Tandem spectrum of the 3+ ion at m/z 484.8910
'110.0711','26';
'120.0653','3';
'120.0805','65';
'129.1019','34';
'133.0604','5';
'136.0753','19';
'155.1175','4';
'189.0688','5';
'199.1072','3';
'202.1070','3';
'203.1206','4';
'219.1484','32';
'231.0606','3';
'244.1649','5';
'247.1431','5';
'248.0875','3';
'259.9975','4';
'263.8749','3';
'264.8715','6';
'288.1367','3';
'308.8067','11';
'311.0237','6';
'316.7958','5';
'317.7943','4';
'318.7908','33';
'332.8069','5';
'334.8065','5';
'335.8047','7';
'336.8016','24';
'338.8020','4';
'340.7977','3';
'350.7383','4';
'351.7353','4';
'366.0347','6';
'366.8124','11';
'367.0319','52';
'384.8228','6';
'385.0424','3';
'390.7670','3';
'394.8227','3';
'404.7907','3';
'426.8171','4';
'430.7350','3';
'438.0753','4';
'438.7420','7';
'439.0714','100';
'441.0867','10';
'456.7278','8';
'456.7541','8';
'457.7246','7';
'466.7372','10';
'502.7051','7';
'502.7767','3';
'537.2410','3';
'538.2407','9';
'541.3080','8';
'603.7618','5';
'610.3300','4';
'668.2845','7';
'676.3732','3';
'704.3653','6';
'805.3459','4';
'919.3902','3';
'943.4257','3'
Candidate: FVMGVNHEKYDN (prob. 99%)
Elemental formula: C64H93N17O20S
Theoretical neutral mass: 1451.6503 Da
Bonds covered: 7 of 11
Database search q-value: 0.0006
Protein match: Glyceraldehyde-3-phosphate dehydrogenase (GAPDH, P04406)
Neutral mass: 1451.651 Da
Labelled peaks: immonium H 110.07 | immonium F 120.08 | y_1 133.06 | immonium Y 136.08 | a_2 219.15 | y_2-NH3 231.06 | b_2 247.14 | y_2 248.09 | internal VMG 288.14 | y_9^2 538.24 | y_10^2 603.76 | y_5 668.28 | y_6 805.35 | y_7 919.39

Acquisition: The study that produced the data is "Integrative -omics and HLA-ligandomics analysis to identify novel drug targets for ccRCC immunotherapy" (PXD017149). Biological source: Homo sapiens. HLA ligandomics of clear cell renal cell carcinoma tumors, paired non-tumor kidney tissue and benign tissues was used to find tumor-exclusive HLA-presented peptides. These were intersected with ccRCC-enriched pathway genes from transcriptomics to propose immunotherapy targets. The sample: material: tumor tissue; clinical group: clear cell renal cell carcinoma; extract: HLA class II peptides (Tü39 and L243 immunoprecipitation). Prep note: protease digestion skipped. Spectra from LTQ Orbitrap, fragmentation method HCD.